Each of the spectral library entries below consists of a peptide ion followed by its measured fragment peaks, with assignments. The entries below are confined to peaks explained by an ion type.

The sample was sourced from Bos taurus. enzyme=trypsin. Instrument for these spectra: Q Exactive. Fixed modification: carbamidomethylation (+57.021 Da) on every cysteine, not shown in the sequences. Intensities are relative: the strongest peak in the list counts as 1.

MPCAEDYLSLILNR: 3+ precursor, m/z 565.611
136.076|0.44 immonium Y
175.119|0.25 y1
402.244|0.55 y3
515.329|0.85 y4
573.196|0.29 PCAED internal
628.413|0.35 y5
704.232|0.43 b6
715.445|1.00 y6
867.303|0.24 b7
ID confidence: 0.99

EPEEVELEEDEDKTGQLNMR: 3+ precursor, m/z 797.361
209.091|0.45 b2-H2O
215.139|0.23 EL-CO internal
229.118|0.24 EV internal
241.081|0.72 EE-H2O internal
243.133|0.13 EL internal
259.091|0.91 EE internal
338.133|0.63 b3-H2O
420.201|0.24 y3
467.173|0.40 b4-H2O
533.285|0.26 y4
718.370|0.73 y6
782.846|0.34 y13++
819.411|1.00 y7
839.387|0.51 y14++
903.907|0.44 y15++
947.502|0.45 y8
953.444|0.33 y16++
1062.537|0.41 y9
1191.571|0.23 y10
1306.599|0.31 y11
1435.629|0.22 y12
ID confidence: 0.99

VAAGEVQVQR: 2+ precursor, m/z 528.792
101.071|0.06 immonium Q
102.055|0.09 immonium E
129.066|0.10 AG internal
143.118|0.81 a2
171.112|0.90 b2
175.119|0.26 y1
187.071|0.10 GE internal
228.134|0.13 VQ internal
258.108|0.13 AGE internal
303.177|0.12 y2
329.144|0.06 AAGE internal
357.176|0.07 EVQ internal
402.244|0.19 y3
513.274|0.07 y4-NH3
629.370|0.58 y5
758.413|0.20 y6
815.435|0.74 y7
886.471|1.00 y8
957.507|0.32 y9
ID confidence: 0.99